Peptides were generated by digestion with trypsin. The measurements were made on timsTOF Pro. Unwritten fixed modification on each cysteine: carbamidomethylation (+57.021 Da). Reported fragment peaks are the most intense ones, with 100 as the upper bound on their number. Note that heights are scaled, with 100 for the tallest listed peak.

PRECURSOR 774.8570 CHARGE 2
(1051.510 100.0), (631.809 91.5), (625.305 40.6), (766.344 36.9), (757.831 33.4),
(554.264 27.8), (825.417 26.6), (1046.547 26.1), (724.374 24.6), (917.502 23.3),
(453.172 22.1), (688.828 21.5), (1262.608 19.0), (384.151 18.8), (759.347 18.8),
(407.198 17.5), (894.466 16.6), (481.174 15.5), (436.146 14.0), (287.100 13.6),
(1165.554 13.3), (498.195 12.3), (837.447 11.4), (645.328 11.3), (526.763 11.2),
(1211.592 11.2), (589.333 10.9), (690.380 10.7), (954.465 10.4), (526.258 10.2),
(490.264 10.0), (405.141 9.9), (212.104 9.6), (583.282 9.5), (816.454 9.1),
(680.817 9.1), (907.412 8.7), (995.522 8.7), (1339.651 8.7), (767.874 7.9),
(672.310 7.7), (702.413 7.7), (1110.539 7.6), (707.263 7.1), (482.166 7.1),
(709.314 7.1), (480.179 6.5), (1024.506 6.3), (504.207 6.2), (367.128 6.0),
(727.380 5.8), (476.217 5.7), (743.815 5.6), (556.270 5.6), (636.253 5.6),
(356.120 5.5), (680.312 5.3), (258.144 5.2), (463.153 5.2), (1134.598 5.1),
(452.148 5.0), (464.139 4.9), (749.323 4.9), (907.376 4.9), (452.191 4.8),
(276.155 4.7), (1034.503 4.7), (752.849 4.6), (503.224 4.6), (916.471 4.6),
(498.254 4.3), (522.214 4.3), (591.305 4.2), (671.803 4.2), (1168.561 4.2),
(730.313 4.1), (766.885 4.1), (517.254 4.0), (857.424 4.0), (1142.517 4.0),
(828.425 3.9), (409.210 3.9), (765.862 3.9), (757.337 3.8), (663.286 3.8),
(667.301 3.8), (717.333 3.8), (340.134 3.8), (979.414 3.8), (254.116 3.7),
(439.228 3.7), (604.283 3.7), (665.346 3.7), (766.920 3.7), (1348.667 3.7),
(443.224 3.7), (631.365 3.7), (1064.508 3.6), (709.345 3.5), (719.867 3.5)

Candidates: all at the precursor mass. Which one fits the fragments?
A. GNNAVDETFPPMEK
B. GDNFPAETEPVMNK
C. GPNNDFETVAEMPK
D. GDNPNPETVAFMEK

D

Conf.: 0.99
Ions assigned:
internal-NP	212.10
y2-H2O	258.14
y2	276.16
b3	287.10
b4-NH3	367.13
b4	384.15
y3	407.20
b5-H2O	480.18
b5-NH3	481.17
b5	498.20
internal-PETVA	498.25
y9-H2O^2	517.25
y9^2	526.26
y9^2 isotope	526.76
y4	554.26
y10^2	583.28
y5	625.31
y11^2	631.81
internal-PETVAF	645.33
y12-NH3^2	680.31
y12^2	688.83
b7-NH3	707.26
y6	724.37
precursor-NH3^2	766.34
y7	825.42
b9-NH3	907.38
y8	954.47
y9	1051.51
b11	1142.52
y10	1165.55
y11	1262.61